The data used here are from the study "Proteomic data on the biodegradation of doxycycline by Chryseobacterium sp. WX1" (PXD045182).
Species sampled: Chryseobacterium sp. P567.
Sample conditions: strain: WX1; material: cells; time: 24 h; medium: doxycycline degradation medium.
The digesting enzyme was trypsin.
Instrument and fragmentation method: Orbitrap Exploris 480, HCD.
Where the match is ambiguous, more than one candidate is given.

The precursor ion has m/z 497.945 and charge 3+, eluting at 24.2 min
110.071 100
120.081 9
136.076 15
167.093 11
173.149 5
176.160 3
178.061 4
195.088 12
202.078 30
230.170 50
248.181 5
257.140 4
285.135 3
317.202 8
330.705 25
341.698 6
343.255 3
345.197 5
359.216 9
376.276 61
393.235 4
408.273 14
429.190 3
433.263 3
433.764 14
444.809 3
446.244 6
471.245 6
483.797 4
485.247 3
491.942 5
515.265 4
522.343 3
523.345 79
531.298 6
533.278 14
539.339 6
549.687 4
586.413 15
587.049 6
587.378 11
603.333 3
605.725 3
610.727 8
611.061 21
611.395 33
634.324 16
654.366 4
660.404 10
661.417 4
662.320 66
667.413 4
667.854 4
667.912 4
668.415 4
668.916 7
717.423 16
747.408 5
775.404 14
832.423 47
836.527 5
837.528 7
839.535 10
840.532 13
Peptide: [+229.1629]-N[+0.9840]TSEIGHFK[+229.1629] (99%)
Formula: C61[13C]8H108N14[15N]2O20
Intensity explained: 66%
Neutral mass: 1490.813 Da
Residues whose order the peaks leave open: none
Peaks accounted for: 110.071 -> immonium H, 523.345 -> y2, 662.320 -> b4, 376.276 -> y1, 230.170 -> whole tag, 832.423 -> b6, 330.705 -> y3²⁺, 717.423 -> y4, 634.324 -> a4, 533.278 -> b3, 775.404 -> b5, 195.088 -> GH internal, 167.093 -> GH-CO internal, 660.404 -> y3, 120.081 -> immonium F, 359.216 -> y4²⁺, 317.202 -> a1, 446.244 -> b2, 345.197 -> b1, 747.408 -> a5, 491.942 -> p-H2O³⁺, 257.140 -> HF-CO internal, 515.265 -> b3-H2O, 285.135 -> HF internal, 485.247 -> b7²⁺